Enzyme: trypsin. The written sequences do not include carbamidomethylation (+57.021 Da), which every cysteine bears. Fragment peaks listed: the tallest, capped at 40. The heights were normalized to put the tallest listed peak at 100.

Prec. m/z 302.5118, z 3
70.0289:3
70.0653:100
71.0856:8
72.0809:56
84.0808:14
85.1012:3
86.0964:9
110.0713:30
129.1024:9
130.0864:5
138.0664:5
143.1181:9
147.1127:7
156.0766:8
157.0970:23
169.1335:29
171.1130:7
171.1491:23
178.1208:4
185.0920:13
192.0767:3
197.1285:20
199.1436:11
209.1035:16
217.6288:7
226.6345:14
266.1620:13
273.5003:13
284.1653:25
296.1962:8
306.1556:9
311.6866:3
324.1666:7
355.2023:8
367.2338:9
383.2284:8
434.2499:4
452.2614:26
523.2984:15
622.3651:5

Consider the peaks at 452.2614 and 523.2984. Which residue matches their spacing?
The two peaks differ by 71.0370; this matches alanine (A), residue mass 71.0371.

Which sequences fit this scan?
SPVVAPAHK
Confidence: almost certain, 99%
Lower-ranked matches: none

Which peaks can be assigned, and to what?
70.07 imm(P), 72.08 imm(V), 84.08 imm(K-NH3), 110.07 imm(H), 129.10 y_1-H2O, 130.09 y_1-NH3, 143.12 VA-CO internal, 147.11 y_1, 157.10 a_2, 169.13 PV-CO internal, 171.11 VA internal, 171.15 VV-CO internal, 185.09 b_2, 197.13 PV internal, 199.14 VV internal, 209.10 AH internal, 226.63 y_4++, 266.16 y_2-H2O, 273.50 y_8+++, 296.20 PVV internal, 306.16 PAH internal, 311.69 y_6++, 367.23 PVVA internal, 383.23 b_4, 434.25 y_4-H2O, 452.26 y_4, 523.30 y_5